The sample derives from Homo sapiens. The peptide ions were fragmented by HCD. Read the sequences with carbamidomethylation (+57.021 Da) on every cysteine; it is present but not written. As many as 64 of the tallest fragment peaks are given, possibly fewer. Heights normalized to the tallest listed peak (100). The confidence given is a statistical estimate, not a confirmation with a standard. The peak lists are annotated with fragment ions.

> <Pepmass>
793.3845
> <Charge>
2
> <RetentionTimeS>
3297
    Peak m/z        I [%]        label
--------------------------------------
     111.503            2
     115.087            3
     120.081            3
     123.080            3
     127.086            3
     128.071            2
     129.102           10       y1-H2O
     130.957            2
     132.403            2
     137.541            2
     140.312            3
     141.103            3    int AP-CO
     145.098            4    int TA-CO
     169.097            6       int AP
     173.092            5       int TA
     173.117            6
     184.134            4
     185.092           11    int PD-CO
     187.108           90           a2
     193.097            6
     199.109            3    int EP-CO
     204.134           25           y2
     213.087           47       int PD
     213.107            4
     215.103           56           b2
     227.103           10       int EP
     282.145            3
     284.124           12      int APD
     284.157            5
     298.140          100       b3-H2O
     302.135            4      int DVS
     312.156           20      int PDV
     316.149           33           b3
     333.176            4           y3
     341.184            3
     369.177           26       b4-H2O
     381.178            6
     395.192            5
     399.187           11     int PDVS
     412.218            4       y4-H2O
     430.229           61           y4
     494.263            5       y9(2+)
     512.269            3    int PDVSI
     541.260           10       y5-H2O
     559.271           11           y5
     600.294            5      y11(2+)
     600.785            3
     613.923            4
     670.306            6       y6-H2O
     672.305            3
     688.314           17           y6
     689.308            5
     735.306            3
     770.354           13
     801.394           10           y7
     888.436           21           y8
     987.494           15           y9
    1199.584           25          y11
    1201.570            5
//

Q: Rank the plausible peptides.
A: DVTAPDVSIEEPEGK
Est. probability: 0.99